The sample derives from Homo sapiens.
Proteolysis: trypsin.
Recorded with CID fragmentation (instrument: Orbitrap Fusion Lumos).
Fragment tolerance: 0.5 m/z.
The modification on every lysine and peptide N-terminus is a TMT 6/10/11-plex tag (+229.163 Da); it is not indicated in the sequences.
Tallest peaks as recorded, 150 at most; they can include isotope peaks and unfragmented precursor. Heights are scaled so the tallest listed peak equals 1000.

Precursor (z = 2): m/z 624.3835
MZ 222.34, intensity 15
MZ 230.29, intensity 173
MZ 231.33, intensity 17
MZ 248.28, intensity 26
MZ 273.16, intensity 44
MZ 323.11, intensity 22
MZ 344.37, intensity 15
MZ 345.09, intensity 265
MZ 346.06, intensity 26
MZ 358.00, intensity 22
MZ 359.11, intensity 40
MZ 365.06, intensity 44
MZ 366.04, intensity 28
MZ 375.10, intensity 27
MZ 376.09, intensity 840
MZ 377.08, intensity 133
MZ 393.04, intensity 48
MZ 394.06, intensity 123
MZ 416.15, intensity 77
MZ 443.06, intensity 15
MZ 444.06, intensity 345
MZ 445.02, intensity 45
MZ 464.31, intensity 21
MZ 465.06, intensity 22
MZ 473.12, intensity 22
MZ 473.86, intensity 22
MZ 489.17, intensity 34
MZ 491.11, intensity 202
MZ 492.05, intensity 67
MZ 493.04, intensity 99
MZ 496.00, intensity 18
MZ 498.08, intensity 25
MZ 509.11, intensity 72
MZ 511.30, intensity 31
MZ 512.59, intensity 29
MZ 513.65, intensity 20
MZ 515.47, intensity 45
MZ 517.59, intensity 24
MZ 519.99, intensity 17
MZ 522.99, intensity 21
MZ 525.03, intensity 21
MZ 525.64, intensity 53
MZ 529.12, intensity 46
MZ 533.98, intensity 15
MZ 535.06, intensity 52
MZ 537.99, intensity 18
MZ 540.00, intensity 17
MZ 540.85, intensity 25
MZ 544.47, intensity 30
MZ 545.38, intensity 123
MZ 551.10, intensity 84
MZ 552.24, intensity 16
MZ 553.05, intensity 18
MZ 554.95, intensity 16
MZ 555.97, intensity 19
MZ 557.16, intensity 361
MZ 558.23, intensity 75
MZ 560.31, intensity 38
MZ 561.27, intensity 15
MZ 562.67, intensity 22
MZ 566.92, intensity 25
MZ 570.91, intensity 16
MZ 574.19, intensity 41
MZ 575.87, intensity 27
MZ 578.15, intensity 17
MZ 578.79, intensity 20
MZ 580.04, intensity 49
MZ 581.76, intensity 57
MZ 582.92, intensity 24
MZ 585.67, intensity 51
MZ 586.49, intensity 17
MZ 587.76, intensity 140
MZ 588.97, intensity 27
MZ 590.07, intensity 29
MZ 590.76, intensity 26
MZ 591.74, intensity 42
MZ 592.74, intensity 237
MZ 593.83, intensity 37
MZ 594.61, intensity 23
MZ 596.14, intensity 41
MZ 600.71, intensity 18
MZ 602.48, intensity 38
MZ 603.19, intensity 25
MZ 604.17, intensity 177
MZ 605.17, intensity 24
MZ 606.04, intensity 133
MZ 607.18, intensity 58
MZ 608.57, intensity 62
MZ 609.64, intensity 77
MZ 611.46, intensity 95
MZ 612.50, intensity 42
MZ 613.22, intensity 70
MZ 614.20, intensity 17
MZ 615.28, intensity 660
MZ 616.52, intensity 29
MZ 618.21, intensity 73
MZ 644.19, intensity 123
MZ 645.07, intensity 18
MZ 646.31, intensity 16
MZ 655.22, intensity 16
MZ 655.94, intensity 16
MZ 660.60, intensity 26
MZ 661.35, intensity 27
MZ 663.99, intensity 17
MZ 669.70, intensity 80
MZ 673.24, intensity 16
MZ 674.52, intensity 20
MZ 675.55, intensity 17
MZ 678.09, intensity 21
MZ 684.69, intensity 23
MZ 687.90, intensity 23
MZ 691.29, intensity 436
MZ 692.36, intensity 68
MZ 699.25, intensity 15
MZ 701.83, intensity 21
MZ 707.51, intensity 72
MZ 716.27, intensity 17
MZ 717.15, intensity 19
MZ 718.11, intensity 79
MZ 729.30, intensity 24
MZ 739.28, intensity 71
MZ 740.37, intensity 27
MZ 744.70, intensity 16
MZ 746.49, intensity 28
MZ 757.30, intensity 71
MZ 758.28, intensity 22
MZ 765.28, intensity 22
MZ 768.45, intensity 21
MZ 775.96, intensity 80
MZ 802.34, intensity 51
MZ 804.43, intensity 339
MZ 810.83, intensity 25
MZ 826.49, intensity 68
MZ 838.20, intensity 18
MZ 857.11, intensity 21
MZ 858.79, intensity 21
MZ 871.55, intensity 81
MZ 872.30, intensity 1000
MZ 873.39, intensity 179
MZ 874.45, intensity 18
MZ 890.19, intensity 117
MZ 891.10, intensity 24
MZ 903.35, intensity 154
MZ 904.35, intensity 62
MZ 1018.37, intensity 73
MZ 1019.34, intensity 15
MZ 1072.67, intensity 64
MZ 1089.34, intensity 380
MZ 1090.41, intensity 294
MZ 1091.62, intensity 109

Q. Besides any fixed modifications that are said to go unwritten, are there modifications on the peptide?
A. No.

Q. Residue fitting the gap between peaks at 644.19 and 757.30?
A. The observed gap, 113.11, agrees with the residue mass of leucine or isoleucine (L/I), 113.08.

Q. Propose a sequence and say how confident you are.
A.
1. DVISIDK (very high)

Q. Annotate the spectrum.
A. b1 at 345.09, y1-17 at 359.11, y1 at 376.09, y1+i at 377.08, a2 at 416.15, b2 at 444.06, b2+i at 445.02, y2-18 at 473.12, y2 at 491.11, y2+i at 492.05, b3 at 557.16, b3+i at 558.23, y3 at 604.17, y3+i at 605.17, parent-18(2+) at 615.28, b4 at 644.19, b4+i at 645.07, y4 at 691.29, y4+i at 692.36, b5-18 at 739.28, b5-18+i at 740.37, b5 at 757.30, b5+i at 758.28, y5 at 804.43, b6 at 872.30, b6+i at 873.39, y6 at 903.35, y6+i at 904.35